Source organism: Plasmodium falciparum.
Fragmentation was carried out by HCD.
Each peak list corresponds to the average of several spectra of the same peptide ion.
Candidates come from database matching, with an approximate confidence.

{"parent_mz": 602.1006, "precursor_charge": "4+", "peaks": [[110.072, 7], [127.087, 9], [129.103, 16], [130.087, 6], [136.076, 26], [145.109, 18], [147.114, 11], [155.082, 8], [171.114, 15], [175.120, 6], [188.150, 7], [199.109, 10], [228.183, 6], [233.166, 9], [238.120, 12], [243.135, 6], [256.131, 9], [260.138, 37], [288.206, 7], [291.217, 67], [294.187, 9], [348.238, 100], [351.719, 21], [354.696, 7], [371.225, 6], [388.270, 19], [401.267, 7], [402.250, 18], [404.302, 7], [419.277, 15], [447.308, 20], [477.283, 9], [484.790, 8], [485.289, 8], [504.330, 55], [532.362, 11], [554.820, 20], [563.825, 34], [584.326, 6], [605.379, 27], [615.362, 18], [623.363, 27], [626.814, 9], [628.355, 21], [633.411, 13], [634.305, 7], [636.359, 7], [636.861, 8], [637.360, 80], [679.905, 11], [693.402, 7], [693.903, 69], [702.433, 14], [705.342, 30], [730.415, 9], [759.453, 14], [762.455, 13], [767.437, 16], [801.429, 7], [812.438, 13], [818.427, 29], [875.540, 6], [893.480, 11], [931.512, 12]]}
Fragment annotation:
- y2, 348.238
- b9²⁺, 637.360
- b10²⁺, 693.903
- y1, 291.217
- y4, 504.330
- b1, 260.138
- b8²⁺, 563.825
- y5, 605.379
- y6²⁺, 351.719
- b9-H2O²⁺, 628.355
- y3, 447.308
- b8-H2O²⁺, 554.820
- int EK[+144.1021], 402.250
- cleaved tag, 145.109
- b11²⁺, 767.437
- int IG, 171.114
- y7, 759.453
- y6, 702.433
- int GPT-H2O, 238.120
- int PT, 199.109
- int GPT, 256.131
- int GP-CO, 127.087
- y5-H2O²⁺, 294.187
- int GP, 155.082
- b6²⁺ 13C, 485.289
- b6²⁺, 484.790
- y7-H2O²⁺, 371.225
Ranking: {"[+144.1021]-DPEK[+144.1021]PIGTFLFLGPTGVGK[+144.1021]": "99%"}
PTMs: an iTRAQ 4-plex tag on the N-terminus, an iTRAQ 4-plex tag on K4 and an iTRAQ 4-plex tag on K19
Theoretical neutral mass: 2404.3732 Da
Order taken from the database: P2-I6, G7-T8